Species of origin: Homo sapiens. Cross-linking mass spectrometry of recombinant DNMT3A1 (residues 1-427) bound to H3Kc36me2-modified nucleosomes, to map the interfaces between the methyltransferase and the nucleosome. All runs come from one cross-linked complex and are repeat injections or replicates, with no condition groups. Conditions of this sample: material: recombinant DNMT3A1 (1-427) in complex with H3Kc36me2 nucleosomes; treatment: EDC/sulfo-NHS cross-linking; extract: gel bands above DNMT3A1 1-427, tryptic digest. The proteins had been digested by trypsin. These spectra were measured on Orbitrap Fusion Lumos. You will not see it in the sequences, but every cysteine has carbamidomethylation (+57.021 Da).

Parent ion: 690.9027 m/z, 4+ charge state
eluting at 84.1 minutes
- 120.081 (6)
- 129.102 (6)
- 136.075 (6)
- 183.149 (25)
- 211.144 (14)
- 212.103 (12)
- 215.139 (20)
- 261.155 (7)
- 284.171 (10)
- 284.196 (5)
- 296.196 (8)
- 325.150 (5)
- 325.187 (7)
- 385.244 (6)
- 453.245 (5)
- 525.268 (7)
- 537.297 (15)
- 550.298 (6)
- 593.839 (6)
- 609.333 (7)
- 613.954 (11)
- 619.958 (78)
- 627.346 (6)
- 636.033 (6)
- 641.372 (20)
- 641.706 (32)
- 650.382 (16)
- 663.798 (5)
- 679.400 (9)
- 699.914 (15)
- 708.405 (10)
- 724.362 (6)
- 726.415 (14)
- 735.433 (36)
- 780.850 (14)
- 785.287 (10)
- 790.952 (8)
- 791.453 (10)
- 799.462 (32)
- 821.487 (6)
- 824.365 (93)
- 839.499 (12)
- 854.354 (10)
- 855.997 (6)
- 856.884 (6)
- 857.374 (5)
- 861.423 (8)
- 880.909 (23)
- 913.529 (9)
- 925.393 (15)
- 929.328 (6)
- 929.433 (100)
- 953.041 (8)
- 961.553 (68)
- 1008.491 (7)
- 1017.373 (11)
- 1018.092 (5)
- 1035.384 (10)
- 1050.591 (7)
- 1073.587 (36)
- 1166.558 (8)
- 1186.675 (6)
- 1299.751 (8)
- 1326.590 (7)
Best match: VTIAQGGVLPNIQAVLLPKKTE[Dehydrated]SHHK
Confidence: 15%
Other contenders: VTIAQGGVLPNIQAVLLPKKTES[Dehydrated]HHK - 10%; VTIAQGGVLPNIQAVLLPKKT[Dehydrated]ESHHK - 10%
Precursor neutral mass: 2759.582 Da
Peak identities (best match):
- 284.171: y2
- 1073.587: y9
- 537.297: y9^2+
- 1186.675: y10
- 593.839: y10^2+
- 1299.751: y11
- 650.382: y11^2+
- 699.914: y12^2+
- 735.433: y13^2+
- 799.462: y14^2+
- 855.997: y15^2+
- 961.553: y17^2+
- 641.372: y17^3+
- 1018.092: y18^2+
- 385.244: b4
- 627.346: b7
- 726.415: b8
- 839.499: b9
- 1050.591: b11
- 129.102: y1-18
- 790.952: y14-17^2+
- 953.041: y17-17^2+
- 296.196: b3-18
- 609.333: b7-18
- 708.405: b8-18
- 821.487: b9-18
- 284.196: internal-AVL
- 325.187: internal-LPN
- 453.245: internal-PNIQ
- 641.706: y17^3+ M+1
- 791.453: y14-17^2+ M+1